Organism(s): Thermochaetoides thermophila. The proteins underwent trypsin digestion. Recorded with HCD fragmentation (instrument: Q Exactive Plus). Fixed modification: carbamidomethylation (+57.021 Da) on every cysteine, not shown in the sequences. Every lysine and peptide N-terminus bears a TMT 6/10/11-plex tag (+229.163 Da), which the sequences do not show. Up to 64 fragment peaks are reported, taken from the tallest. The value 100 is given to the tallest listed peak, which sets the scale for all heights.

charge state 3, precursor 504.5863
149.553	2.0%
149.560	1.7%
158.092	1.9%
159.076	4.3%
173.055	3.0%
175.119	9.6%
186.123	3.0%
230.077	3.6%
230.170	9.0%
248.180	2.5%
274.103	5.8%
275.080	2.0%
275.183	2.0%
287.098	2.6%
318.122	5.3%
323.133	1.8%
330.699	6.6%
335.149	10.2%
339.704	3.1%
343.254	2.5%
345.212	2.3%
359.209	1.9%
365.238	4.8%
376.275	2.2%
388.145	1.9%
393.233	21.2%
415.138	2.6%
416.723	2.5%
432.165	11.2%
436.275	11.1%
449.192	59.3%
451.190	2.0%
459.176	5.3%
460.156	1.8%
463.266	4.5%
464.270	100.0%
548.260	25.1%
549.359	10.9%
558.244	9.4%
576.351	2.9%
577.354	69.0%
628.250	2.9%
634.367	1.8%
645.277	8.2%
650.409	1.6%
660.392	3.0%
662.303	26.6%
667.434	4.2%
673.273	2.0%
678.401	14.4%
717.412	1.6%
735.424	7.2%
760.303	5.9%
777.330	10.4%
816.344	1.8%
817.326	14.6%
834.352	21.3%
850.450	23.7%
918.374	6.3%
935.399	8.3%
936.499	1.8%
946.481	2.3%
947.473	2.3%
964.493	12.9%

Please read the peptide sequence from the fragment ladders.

The precursor ion (m/z 504.5863, charge 3+) has a neutral mass of 1510.737 Da.

y ladder as read from the C-terminus, with water plus a proton (19.018) as the base:
y1 175.119: +156.101 = R
y2 335.149: +160.030 = C(+57.02)
y3 449.192: +114.043 = N
y4 548.260: +99.068 = V
y5 662.303: +114.043 = N
y6 777.330: +115.027 = D
y7 834.352: +57.022 = G
y8 935.399: +101.047 = T
From the final y ion to the whole peptide (MH+): 576.35 = unidentified residues

b ladder from the N-terminus, baseline proton = 1.007:
b1 393.233: +392.226 = Y with the terminal +229.16
b2 464.270: +71.037 = A
b3 577.354: +113.084 = L/I
b4 678.401: +101.047 = T
b5 735.424: +57.023 = G
b6 850.450: +115.026 = D
b7 964.493: +114.043 = N

With a calculated mass of 1510.740 Da, YAITGDNVNCR is the matched peptide. The masses do not tell L from I, so that choice is not read from the ladders.

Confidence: 0.99
Marked peaks: 464.270 b2, 577.354 b3, 449.192 y3, 662.303 y5, 548.260 y4, 850.450 b6, 834.352 y7, 393.233 b1, 817.326 y7-NH3, 678.401 b4, 964.493 b7, 432.165 y3-NH3, 436.275 a2, 549.359 a3, 777.330 y6, 335.149 y2, 175.119 y1, 230.170 tag ion, 935.399 y8, 645.277 y5-NH3, 735.424 b5, 918.374 y8-NH3, 760.303 y6-NH3, 274.103 int TGD, 318.122 y2-NH3, 365.238 a1, 159.076 int TG, 230.077 int DN, 173.055 int GD, 660.392 b4-H2O, 287.098 int GDN, 947.473 b7-NH3, 946.481 b7-H2O, 275.080 int NC, 158.092 y1-NH3, 388.145 int TGDN, 936.499 a7, 816.344 y7-H2O, 717.412 b5-H2O, 650.409 a4